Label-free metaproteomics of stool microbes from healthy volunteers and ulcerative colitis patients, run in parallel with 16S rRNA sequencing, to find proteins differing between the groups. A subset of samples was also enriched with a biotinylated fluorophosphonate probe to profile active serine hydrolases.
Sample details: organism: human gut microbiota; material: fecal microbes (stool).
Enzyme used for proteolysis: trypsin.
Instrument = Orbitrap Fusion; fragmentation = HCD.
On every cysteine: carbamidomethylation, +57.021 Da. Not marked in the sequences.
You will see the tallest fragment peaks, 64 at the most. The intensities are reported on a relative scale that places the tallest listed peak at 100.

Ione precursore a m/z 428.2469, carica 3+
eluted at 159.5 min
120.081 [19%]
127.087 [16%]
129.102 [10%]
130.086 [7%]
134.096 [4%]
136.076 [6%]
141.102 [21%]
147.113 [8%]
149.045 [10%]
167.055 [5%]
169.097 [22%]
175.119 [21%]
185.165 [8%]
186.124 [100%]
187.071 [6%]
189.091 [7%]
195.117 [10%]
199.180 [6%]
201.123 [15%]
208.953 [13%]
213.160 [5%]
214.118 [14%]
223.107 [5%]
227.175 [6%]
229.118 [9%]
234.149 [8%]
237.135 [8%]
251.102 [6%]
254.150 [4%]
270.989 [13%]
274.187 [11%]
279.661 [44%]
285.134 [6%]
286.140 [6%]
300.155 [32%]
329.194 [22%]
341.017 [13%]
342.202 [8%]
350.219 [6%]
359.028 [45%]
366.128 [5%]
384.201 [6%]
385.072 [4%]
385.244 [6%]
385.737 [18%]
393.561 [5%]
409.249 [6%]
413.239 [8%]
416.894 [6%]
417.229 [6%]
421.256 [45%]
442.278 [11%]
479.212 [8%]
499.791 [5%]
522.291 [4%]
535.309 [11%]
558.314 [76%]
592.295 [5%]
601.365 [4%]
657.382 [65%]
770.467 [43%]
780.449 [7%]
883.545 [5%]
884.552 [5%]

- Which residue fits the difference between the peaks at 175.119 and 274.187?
  Observed difference: 99.068. Matching residue: valine (V). Residue mass: 99.068.

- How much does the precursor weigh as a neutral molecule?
  It comes to 1281.719 Da, via (m/z − 1.00728) × 3.

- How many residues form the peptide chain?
  11 residues in total.

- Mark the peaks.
  175.119: y1 | 274.187: y2 | 421.256: y3 | 558.314: y4 | 279.661: y4^2+ | 657.382: y5 | 329.194: y5^2+ | 770.467: y6 | 385.737: y6^2+ | 883.545: y7 | 442.278: y7^2+ | 499.791: y8^2+ | 535.309: y9^2+ | 214.118: b2 | 186.124: a2 | 185.165: int(LV-CO) | 187.071: int(AD) | 199.180: int(IL-CO) | 201.123: int(DI-CO) | 213.160: int(LV) | 227.175: int(IL) | 229.118: int(DI) | 237.135: int(VH) | 285.134: int(HF) | 286.140: int(VAD) | 300.155: int(ADI) | 342.202: int(DIL) | 350.219: int(LVH) | 384.201: int(VHF) | 413.239: int(ADIL) | 120.081: immonium F | 884.552: y7 iso1

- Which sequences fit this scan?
  NVADILVHFVR (firm)

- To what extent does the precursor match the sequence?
  theoretical_mz=428.2471; error=-0.4 ppm.

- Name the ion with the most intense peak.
  m/z 186.124 is assigned as a2, that is, the first 2 residues (NV), charge 1+, minus CO.

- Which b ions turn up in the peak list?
  b2.

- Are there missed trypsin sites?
  Count: 0.